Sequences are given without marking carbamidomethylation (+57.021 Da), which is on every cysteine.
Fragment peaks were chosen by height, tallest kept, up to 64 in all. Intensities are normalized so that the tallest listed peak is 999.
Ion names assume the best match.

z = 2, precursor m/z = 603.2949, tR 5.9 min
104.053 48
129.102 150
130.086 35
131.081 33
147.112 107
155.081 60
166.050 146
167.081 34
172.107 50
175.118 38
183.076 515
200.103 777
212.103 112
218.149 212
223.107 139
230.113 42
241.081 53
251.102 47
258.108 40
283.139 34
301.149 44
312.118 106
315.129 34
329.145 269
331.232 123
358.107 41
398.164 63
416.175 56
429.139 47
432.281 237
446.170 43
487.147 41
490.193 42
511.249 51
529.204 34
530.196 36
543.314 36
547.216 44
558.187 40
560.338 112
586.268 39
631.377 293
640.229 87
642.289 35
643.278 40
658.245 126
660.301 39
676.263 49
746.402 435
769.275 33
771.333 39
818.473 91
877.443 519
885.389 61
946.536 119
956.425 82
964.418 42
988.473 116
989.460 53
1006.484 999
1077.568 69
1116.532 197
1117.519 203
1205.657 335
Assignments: 147.112 (y1) | 218.149 (y2) | 331.232 (y3) | 432.281 (y4) | 560.338 (y5) | 631.377 (y6) | 746.402 (y7) | 877.443 (y8) | 1006.484 (y9) | 200.103 (b2) | 329.145 (b3) | 129.102 (y1-H2O) | 130.086 (y1-NH3) | 543.314 (y5-NH3) | 988.473 (y9-H2O) | 989.460 (y9-NH3) | 1116.532 (y10-H2O) | 1117.519 (y10-NH3) | 183.076 (b2-NH3) | 312.118 (b3-NH3) | 558.187 (b5-NH3) | 172.107 (a2) | 301.149 (a3) | 212.103 (internal-QT-H2O) | 230.113 (internal-QT) | 258.108 (internal-QE) | 315.129 (internal-DAQ) | 416.175 (internal-DAQT) | 446.170 (internal-MDAQ) | 104.053 (M immonium)
Peptide call: AQEMDAQTIAK - firm, 99%
PTMs: none
Theoretical neutral mass: 1204.5758 Da
Error: -0.4 ppm
Share of listed intensity explained: 73%
Observed mass: 1204.575 Da

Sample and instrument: Peptides were produced with trypsin as the protease. Which instrument? Orbitrap Fusion Lumos.